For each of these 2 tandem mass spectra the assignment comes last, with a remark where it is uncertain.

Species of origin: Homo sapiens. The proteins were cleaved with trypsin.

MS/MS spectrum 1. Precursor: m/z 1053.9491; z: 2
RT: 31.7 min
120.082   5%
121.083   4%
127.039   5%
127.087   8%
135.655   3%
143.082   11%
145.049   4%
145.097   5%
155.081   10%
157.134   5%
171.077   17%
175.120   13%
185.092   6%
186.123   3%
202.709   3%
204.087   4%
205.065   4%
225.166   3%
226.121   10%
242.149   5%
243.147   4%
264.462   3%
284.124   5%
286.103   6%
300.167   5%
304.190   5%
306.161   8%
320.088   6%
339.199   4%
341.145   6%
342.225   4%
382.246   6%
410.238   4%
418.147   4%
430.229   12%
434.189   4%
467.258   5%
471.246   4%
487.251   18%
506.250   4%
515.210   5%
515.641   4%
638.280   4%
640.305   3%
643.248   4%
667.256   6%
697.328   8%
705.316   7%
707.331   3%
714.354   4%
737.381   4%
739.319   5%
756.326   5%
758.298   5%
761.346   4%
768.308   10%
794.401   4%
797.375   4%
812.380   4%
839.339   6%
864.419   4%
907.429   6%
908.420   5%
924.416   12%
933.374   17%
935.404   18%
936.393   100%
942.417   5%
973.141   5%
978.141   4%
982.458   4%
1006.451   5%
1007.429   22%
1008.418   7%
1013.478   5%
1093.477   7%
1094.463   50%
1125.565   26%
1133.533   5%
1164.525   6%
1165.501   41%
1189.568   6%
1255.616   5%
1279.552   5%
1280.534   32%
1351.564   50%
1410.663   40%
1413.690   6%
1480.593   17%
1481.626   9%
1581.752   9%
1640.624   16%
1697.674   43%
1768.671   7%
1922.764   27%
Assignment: none found

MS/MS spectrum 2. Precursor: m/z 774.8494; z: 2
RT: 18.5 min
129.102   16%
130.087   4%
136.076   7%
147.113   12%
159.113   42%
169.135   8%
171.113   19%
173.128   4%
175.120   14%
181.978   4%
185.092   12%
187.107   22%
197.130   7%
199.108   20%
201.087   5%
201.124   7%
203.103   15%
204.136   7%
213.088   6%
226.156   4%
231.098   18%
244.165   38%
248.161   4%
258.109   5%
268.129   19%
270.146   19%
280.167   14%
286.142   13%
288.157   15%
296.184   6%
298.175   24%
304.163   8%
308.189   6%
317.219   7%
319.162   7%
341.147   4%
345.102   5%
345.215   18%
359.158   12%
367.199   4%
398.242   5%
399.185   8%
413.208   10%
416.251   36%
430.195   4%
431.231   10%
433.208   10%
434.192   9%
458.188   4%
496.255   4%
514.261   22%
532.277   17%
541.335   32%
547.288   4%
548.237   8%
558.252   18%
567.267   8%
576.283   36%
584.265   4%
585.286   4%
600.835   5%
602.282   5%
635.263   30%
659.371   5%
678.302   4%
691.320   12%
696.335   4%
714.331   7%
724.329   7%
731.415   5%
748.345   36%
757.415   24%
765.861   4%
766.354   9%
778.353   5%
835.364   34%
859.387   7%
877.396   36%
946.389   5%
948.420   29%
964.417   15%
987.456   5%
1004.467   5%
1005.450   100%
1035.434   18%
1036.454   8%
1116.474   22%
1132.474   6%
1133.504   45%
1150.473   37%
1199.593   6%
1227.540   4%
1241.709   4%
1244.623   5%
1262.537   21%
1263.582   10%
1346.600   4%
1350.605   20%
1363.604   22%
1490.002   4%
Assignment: TPSLDAEGSN[Deamidated]C[Carbamidomethyl]PATK
Certainty: 0.99
Close rivals: none
Chemical formula: C62H101N17O27S
Share of listed intensity explained: 33%
Residues whose order the peaks leave open: P12-A13
Fragment assignments:
  129.102 y1-H2O+
  130.087 y1-NH3+
  147.113 y1+
  171.113 a2+
  199.108 b2+
  248.161 y2+
  258.109 AEG internal
  268.129 b3-H2O+
  270.146 PAT internal
  280.167 PSL-H2O internal
  286.142 b3+
  298.175 PSL internal
  398.242 y4-H2O+
  413.208 PSLD internal
  416.251 y4+
  514.261 b5+
  567.267 b6-H2O+
  576.283 y5+
  585.286 b6+
  691.320 y6+
  714.331 b7+
  724.329 y14++
  778.353 y7+
  835.364 y8+
  946.389 y9-H2O+
  964.417 y9+
  1035.434 y10+
  1132.474 y11-H2O+
  1150.473 y11+
  1350.605 y13+